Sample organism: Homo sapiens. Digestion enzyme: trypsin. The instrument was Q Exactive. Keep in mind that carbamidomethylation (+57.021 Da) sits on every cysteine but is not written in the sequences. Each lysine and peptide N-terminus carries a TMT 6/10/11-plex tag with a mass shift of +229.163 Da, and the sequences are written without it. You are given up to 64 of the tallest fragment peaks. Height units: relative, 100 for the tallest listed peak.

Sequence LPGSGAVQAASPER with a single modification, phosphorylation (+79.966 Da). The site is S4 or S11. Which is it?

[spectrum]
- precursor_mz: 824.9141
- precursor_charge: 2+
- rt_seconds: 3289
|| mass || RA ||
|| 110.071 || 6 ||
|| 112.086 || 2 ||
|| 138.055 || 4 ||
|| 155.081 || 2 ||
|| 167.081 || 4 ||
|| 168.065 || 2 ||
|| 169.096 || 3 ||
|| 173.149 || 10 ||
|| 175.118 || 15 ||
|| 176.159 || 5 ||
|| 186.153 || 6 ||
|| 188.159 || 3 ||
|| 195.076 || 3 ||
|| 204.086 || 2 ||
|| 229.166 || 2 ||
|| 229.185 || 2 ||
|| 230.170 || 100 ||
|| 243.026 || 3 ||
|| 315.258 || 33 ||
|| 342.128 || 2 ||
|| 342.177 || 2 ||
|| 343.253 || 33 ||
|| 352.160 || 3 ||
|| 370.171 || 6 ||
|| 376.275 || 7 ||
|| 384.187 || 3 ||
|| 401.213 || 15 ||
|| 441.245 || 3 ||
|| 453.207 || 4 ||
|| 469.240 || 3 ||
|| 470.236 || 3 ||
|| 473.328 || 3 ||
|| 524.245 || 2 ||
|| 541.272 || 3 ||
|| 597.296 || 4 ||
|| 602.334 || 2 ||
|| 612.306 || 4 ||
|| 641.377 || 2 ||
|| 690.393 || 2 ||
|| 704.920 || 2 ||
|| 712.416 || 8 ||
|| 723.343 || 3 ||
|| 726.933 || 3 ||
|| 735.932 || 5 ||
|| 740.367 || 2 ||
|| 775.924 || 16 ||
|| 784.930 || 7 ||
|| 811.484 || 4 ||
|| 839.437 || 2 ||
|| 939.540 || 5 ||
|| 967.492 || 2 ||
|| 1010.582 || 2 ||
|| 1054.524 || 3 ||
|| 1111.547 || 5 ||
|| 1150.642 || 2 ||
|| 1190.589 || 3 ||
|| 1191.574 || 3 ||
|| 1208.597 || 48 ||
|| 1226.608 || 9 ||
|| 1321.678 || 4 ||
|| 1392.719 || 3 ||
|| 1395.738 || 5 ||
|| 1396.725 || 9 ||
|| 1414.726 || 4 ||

Checked against b6+ at 712.416, b7+ at 811.484 and b8+ at 939.540: S11 fits, no fit for S4. The site turns out to be S11: LPGSGAVQAAS(ph)PER.

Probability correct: 99%
Peak labels: 112.086: immonium R-NH3, 155.081: internal PG, 175.118: y1+, 230.170: whole tag, 315.258: a1+, 343.253: b1+, 370.171: internal PGSGA, 384.187: y3-NH3+, 401.213: y3+, 469.240: internal PGSGAV, 470.236: y4-H3PO4+, 541.272: y5-H3PO4+, 612.306: y6-H3PO4+, 641.377: b5+, 712.416: b6+, 740.367: y7-H3PO4+, 775.924: p-H3PO4++, 811.484: b7+, 839.437: y8-H3PO4+, 939.540: b8+, 967.492: y10-H3PO4+, 1010.582: b9+, 1054.524: y11-H3PO4+, 1111.547: y12-H3PO4+, 1150.642: b11-H3PO4+, 1208.597: y13-H3PO4+